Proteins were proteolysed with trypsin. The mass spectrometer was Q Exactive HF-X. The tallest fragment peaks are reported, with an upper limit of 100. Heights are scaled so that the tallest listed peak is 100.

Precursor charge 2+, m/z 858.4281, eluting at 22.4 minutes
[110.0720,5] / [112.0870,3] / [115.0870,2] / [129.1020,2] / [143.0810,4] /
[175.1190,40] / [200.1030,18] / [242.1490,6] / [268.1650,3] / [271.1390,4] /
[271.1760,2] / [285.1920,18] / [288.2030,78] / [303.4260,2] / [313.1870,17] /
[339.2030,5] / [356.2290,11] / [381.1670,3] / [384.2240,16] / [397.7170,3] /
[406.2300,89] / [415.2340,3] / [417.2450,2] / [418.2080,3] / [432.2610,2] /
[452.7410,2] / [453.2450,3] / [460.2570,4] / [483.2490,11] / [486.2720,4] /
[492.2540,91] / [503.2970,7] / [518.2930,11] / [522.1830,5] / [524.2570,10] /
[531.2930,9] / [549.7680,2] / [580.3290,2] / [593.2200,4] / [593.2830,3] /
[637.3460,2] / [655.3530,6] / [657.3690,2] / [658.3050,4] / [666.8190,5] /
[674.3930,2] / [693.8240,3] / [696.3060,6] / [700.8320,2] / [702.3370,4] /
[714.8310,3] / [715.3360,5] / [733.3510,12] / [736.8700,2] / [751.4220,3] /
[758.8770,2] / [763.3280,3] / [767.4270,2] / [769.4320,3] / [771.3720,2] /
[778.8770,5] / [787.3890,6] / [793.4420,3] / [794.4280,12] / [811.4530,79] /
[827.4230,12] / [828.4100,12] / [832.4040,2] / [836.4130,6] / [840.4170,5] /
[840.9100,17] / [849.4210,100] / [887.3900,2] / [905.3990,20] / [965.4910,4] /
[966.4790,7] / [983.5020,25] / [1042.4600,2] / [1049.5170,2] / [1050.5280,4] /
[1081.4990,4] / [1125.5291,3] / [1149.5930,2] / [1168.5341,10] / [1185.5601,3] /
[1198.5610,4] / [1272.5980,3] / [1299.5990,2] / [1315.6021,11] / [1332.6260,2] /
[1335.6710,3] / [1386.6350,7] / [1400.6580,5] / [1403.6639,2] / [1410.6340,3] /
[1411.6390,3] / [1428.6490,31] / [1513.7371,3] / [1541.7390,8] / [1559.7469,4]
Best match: AAGLAFSDGDHRTEIR
Confidence: high, 99%
Modifications: none; Chemical formula: C72H114N24O25; Calculated monoisotopic mass: 1714.8387 Da; Error: +1.7 ppm; Intensity explained: 76%
Peak labels:
m/z 175.1190: y1
m/z 288.2030: y2
m/z 417.2450: y3
m/z 518.2930: y4
m/z 674.3930: y5
m/z 811.4530: y6
m/z 983.5020: y8
m/z 492.2540: y8++
m/z 549.7680: y9++
m/z 1185.5601: y10
m/z 593.2830: y10++
m/z 1332.6260: y11
m/z 666.8190: y11++
m/z 1403.6639: y12
m/z 702.3370: y12++
m/z 758.8770: y13++
m/z 787.3890: y14++
m/z 143.0810: b2
m/z 200.1030: b3
m/z 313.1870: b4
m/z 384.2240: b5
m/z 531.2930: b6
m/z 733.3510: b8
m/z 905.3990: b10
m/z 1042.4600: b11
m/z 1198.5610: b12
m/z 1299.5990: b13
m/z 1428.6490: b14
m/z 714.8310: b14++
m/z 1541.7390: b15
m/z 771.3720: b15++
m/z 271.1760: y2-NH3
m/z 657.3690: y5-NH3
m/z 793.4420: y6-H2O
m/z 794.4280: y6-NH3
m/z 965.4910: y8-H2O
m/z 966.4790: y8-NH3
m/z 483.2490: y8-H2O++
m/z 1081.4990: y9-NH3
m/z 1168.5341: y10-NH3
m/z 1315.6021: y11-NH3
m/z 658.3050: y11-NH3++
m/z 1386.6350: y12-NH3
m/z 693.8240: y12-NH3++
m/z 778.8770: y14-NH3++
m/z 715.3360: b8-H2O
m/z 887.3900: b10-H2O
m/z 1410.6340: b14-H2O
m/z 115.0870: a2
m/z 285.1920: a4
m/z 356.2290: a5
m/z 503.2970: a6
m/z 1400.6580: a14
m/z 1513.7371: a15
m/z 849.4210: precursor-H2O++
m/z 242.1490: AGL internal
m/z 524.2570: HRTE internal
m/z 110.0720: H immonium
m/z 112.0870: R-NH3 immonium
m/z 1411.6390: b14-H2O isotope